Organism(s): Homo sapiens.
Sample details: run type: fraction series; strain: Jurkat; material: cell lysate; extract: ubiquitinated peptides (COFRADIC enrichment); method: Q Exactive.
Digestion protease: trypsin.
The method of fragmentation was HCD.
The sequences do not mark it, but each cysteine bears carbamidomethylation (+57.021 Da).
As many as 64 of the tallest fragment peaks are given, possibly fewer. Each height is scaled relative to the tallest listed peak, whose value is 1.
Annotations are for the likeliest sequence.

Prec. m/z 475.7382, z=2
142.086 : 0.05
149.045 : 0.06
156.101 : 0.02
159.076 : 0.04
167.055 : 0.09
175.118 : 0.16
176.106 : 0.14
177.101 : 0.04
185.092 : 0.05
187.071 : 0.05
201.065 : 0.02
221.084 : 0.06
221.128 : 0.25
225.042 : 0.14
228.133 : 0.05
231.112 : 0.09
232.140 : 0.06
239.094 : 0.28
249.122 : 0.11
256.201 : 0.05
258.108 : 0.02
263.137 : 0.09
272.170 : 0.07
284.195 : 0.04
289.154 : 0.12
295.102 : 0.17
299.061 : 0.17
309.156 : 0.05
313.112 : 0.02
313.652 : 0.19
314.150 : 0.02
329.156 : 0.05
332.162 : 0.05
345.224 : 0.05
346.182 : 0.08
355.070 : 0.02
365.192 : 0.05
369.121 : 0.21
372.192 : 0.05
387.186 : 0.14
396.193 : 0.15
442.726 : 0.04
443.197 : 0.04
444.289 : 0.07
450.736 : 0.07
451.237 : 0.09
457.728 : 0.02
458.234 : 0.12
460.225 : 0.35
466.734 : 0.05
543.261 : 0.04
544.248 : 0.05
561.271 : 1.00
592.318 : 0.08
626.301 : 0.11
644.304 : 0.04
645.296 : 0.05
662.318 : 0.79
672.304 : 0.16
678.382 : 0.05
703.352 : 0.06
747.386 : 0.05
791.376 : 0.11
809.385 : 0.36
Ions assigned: y1 = 175.118; y2 = 232.140; y3 = 346.182; y4 = 460.225; y5 = 561.271; y6 = 662.318; y7 = 809.385; b1 = 142.086; b2 = 289.154; y3-NH3 = 329.156; y4-NH3 = 443.197; y5-H2O = 543.261; y5-NH3 = 544.248; y6-H2O = 644.304; y6-NH3 = 645.296; y7-H2O = 791.376; y7-H2O++ = 396.193; b3-H2O = 372.192; precursor-H2O++ = 466.734; FT-CO internal = 221.128; FT-H2O internal = 231.112; FT internal = 249.122
Proposed peptide: [+42.0106]-VFTTNNGR
Match probability: 99%
Chemical formula: C40H63N13O14
Explained intensity: 55%
Order taken from the database: none